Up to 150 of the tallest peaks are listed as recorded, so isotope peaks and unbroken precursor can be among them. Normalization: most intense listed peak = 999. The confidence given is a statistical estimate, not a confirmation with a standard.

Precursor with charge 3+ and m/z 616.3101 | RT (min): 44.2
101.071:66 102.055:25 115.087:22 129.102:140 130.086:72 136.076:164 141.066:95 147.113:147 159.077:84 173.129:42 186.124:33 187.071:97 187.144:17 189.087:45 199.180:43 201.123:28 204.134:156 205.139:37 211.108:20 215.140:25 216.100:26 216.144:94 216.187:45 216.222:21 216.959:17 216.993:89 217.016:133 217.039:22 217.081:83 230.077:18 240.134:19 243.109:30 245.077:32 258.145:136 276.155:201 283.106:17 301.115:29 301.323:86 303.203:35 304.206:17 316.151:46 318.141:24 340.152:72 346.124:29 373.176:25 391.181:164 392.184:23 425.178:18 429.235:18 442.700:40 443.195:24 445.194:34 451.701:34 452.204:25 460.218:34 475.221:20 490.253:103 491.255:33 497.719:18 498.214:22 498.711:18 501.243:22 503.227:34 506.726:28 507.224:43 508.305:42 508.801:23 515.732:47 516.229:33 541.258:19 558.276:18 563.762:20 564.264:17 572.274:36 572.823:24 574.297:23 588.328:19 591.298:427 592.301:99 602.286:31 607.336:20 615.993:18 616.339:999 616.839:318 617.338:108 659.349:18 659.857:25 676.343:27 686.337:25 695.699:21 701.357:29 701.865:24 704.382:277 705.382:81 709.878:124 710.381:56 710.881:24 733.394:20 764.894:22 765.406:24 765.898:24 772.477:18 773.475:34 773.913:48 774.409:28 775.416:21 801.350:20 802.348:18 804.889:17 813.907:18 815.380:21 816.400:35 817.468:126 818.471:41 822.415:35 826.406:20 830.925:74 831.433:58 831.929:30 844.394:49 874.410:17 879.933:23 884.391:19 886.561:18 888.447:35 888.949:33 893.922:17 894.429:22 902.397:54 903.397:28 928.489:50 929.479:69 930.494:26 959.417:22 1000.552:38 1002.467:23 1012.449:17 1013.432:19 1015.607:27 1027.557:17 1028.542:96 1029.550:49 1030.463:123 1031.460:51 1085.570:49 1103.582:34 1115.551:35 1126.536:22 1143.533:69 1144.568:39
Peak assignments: 591.298 -> y5 | 704.382 -> y6 | 276.155 -> y2 | 391.181 -> y3 | 147.113 -> y1 | 129.102 -> y1-H2O | 258.145 -> y2-H2O | 817.468 -> y7 | 709.878 -> y12^2 | 1030.463 -> b9 | 490.253 -> y4 | 592.301 -> y5 isotope | 187.071 -> b2 | 159.077 -> a2 | 217.081 -> DT internal | 705.382 -> y6 isotope | 830.925 -> y14^2 | 130.086 -> y1-NH3 | 1143.533 -> b10 | 101.071 -> imm(Q) | 831.433 -> y14^2 isotope | 710.381 -> y12^2 isotope | 902.397 -> b8 | 1031.460 -> b9 isotope | 773.913 -> y13^2 | 515.732 -> b9^2 | 316.151 -> TVD internal | 189.087 -> DT-CO internal | 507.224 -> b9-NH3^2 | 173.129 -> TV-CO internal | 818.471 -> y7 isotope | 442.700 -> b8-H2O^2 | 1144.568 -> y10-NH3 | 572.274 -> b10^2 | 888.447 -> y15^2 | 822.415 -> y14-NH3^2 | 1115.551 -> a10 | 451.701 -> b8^2 | 445.194 -> TVDE internal | 888.949 -> y15^2 isotope | 491.255 -> y4 isotope | 516.229 -> b9^2 isotope | 245.077 -> DE internal | 831.929 -> y14^2 2nd isotope | 243.109 -> NQ internal | 301.115 -> b3 | 903.397 -> b8 isotope | 774.409 -> y13^2 isotope | 506.726 -> b9-H2O^2 | 201.123 -> TV internal | 102.055 -> imm(E) | 215.140 -> IT internal | 373.176 -> y3-H2O | 452.204 -> b8^2 isotope | 710.881 -> y12^2 2nd isotope | 392.184 -> y3 isotope | 879.933 -> y15-NH3^2 | 1002.467 -> a9 | 501.243 -> QTRD internal | 563.762 -> b10-NH3^2 | 801.350 -> b7 | 884.391 -> b8-H2O | 1013.432 -> b9-NH3 | 659.349 -> y11^2 | 429.235 -> ITVD internal | 230.077 -> DN internal | 802.348 -> b7 isotope | 1012.449 -> b9-H2O | 283.106 -> b3-H2O | 187.144 -> IT-CO internal | 564.264 -> b10-NH3^2 isotope
Assignment: ADNQTRDTQLITVDEK
Estimated probability: 0.99
Mods: none
Formula: C75H127N23O31
Calculated monoisotopic mass: 1845.9068 Da
Explained intensity: 50%
Cleavages seen: 14 of 15
Measured neutral mass: 1845.908 Da
Residues the ladder does not order: R6-D7

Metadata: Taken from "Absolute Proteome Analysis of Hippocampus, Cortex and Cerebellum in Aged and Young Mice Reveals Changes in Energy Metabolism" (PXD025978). Species: Mus musculus. Sample details: strain: C57BL/10J; extract: SDS lysate, MED FASP LysC and trypsin digest. Digestion of the proteins employed trypsin. The mass spectrometer used was Q Exactive HF, with HCD as the fragmentation method.